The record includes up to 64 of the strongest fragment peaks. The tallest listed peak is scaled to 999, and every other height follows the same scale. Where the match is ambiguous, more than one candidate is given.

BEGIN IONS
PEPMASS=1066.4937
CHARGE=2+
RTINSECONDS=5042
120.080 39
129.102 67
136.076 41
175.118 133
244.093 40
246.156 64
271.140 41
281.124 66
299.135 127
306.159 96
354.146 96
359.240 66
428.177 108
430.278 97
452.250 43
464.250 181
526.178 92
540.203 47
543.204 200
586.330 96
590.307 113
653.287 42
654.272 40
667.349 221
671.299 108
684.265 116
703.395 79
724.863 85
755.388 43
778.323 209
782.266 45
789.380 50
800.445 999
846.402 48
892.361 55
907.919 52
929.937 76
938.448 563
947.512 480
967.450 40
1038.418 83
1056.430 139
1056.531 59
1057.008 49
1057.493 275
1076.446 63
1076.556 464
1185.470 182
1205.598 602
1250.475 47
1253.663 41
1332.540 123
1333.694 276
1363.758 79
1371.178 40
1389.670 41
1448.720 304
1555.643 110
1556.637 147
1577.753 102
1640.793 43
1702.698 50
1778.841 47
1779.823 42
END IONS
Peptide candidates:
1) C(pyrocam)LPSNEDKEEFPLC(cam)ALAR (fair)
Observed mass: 2130.973 Da
Interpreted peaks: 120.08 -> imm(F), 175.12 -> y1, 244.09 -> internal NE, 246.16 -> y2, 281.12 -> internal PSN-H2O, 299.14 -> internal PSN, 354.15 -> b3, 359.24 -> y3, 428.18 -> internal PSNE, 430.28 -> y4, 543.20 -> internal PSNED, 590.31 -> y5, 667.35 -> y11 2+, 671.30 -> internal PSNEDK, 684.27 -> b6, 703.40 -> y6, 724.86 -> y12 2+, 782.27 -> b7-NH3, 789.38 -> y13 2+, 800.45 -> y7, 846.40 -> y14 2+, 929.94 -> y16-NH3 2+, 938.45 -> y16 2+, 947.51 -> y8, 1038.42 -> b9-H2O, 1056.43 -> b9, 1057.49 -> prec-H2O 2+, 1076.56 -> y9, 1185.47 -> b10, 1205.60 -> y10, 1332.54 -> b11, 1333.69 -> y11, 1448.72 -> y12, 1577.75 -> y13, 1702.70 -> b14, 1778.84 -> y15

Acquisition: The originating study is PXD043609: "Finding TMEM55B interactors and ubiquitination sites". The sample was taken from Homo sapiens. Recorded for this sample: strain: U2OS; material: cells; genotype: overexpression of TMEM55B-GFP; extract: GFP immunoprecipitation, gel bands. The digesting enzyme was trypsin. MS instrument: Orbitrap Fusion Lumos | fragmentation: HCD.